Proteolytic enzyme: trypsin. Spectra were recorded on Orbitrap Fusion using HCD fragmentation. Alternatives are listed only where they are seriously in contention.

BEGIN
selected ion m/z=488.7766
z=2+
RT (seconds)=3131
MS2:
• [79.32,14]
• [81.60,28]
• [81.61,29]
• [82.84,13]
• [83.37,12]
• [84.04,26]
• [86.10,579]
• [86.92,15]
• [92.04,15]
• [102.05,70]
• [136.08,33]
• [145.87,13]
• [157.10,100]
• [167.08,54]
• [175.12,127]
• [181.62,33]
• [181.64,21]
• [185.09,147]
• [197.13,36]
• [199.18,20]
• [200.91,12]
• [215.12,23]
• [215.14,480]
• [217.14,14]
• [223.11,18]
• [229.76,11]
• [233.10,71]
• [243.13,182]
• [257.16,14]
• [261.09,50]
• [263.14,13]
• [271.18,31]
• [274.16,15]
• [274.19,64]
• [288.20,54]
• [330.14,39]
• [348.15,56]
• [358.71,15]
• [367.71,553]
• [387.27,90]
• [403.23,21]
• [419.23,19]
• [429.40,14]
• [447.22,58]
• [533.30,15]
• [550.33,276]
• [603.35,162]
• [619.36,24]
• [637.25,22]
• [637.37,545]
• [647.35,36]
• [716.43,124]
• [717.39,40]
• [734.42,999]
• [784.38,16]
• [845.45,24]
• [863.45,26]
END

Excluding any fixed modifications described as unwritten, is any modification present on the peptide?
None to report.

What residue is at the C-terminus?
R = arginine.

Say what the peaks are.
y6 (734.42); L/I immonium (86.10); y6^2 (367.71); y5 (637.37); a2 (215.14); y4 (550.33); b2 (243.13); internal PS (185.09); y1 (175.12); internal PS-CO (157.10); y3 (387.27); E immonium (102.05); internal PSYV (447.22); internal PSY (348.15); internal PS-H2O (167.08); y2 (288.20); y6-NH3 (717.39); internal PSY-H2O (330.14); Y immonium (136.08); y2-NH3 (271.18); E-H2O immonium (84.04); y5-H2O (619.36); y7-H2O (845.45); y6-H2O^2 (358.71); internal YV (263.14)

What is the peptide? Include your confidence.
LEPSYVLR
Match probability: 99%

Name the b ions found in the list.
b2.

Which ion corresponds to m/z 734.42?
You are looking at y6 at m/z 734.42, which corresponds to the last 6 residues (PSYVLR), charge 1+.

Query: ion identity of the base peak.
m/z 734.42: y6, the last 6 residues (PSYVLR), charge 1+.